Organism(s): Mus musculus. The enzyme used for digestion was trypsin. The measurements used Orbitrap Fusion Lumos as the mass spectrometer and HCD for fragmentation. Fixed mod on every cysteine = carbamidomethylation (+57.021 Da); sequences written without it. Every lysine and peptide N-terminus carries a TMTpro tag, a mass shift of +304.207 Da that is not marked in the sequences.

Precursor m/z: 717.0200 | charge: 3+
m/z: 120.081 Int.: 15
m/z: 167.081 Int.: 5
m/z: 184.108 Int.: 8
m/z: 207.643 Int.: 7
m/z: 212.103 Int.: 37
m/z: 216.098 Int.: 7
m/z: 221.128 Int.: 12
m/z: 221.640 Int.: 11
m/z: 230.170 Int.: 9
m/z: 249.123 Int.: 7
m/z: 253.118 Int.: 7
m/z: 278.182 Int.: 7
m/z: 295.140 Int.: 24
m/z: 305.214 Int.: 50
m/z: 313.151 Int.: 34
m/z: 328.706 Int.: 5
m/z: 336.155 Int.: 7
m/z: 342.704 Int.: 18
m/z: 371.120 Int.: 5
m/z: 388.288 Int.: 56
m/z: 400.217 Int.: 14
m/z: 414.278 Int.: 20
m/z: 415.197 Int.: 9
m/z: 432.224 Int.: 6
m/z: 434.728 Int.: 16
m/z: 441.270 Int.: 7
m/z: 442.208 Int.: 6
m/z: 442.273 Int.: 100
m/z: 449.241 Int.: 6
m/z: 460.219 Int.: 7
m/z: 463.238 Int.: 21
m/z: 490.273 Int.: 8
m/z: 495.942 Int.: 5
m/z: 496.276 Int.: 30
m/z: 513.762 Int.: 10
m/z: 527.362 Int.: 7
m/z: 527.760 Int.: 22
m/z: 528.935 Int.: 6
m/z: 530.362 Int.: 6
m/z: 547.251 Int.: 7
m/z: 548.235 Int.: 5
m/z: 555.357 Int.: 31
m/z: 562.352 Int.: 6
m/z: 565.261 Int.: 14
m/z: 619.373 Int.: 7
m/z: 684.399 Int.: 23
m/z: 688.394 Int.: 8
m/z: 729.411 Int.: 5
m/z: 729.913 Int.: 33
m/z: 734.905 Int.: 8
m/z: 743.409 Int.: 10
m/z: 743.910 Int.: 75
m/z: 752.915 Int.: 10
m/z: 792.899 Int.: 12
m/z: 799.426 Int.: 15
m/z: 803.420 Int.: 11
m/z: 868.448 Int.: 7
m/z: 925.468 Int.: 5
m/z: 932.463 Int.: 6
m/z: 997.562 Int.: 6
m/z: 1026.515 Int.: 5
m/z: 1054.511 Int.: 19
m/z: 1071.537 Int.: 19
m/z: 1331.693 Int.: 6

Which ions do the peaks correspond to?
{"y2": 253.118, "y5": 565.261, "y6": 997.562, "b1": 442.273, "b1²⁺": 221.640, "b2": 555.357, "b2²⁺": 278.182, "b3": 684.399, "b3²⁺": 342.704, "b4": 799.426, "b4²⁺": 400.217, "b8²⁺": 792.899, "y3-H2O": 336.155, "y5-H2O": 547.251, "y5-NH3": 548.235, "b5-H3PO4": 868.448, "b5-H3PO4²⁺": 434.728, "b6-H3PO4": 925.468, "b6-H3PO4²⁺": 463.238, "b7-H3PO4": 1054.511, "b7-H3PO4²⁺": 527.760, "b8-H3PO4²⁺": 743.910, "a1": 414.278, "a2": 527.362, "PN-CO internal": 184.108, "PN internal": 212.103, "NT internal": 216.098, "TF-CO internal": 221.128, "TF internal": 249.123, "PNT-H2O internal": 295.140, "PNT internal": 313.151, "PNTF internal": 460.219, "KP internal": 530.362, "EK internal": 562.352, "GEK internal": 619.373, "F immonium": 120.081, "cleaved tag": 305.214}

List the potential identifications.
HIEDS(+79.97)GEKPNTFS, probability 99%

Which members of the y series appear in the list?
y2, y5 and y6.

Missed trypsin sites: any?
None present.

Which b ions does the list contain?
b1, b2, b3, b4 and b8.